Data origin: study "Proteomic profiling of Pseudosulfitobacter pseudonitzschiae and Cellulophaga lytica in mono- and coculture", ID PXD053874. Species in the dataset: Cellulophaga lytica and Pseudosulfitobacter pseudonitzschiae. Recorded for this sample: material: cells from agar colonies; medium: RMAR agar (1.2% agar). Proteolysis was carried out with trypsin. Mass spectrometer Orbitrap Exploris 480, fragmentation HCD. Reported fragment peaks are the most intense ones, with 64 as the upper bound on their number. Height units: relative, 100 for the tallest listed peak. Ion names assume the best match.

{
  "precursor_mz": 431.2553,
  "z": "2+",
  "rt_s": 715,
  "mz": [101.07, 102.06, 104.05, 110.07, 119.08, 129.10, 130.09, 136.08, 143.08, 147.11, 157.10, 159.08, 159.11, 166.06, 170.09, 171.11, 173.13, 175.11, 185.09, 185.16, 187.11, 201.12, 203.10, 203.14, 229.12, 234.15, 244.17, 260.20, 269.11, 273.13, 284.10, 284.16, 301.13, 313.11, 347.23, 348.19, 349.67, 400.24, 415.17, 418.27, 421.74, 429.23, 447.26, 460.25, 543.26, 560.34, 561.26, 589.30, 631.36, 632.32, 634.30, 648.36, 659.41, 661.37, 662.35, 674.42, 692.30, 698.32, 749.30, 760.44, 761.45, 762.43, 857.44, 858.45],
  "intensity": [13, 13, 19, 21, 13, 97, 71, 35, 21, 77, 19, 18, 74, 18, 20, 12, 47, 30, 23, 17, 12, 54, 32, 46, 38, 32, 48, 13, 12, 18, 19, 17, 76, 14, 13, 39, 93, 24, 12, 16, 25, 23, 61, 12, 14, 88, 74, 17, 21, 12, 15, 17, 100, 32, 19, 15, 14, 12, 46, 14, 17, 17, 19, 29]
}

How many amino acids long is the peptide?
The peptide is 9 residues long.

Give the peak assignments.
659.41 y7, 129.10 y1-H2O, 560.34 y6, 147.11 y1, 130.09 y1-NH3, 447.26 y5, 348.19 y4, 203.10 b2, 234.15 y2, 175.11 a2, 185.09 b2-H2O, 284.16 b3-H2O

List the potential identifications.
{"TTVIVGGSK": "99%"}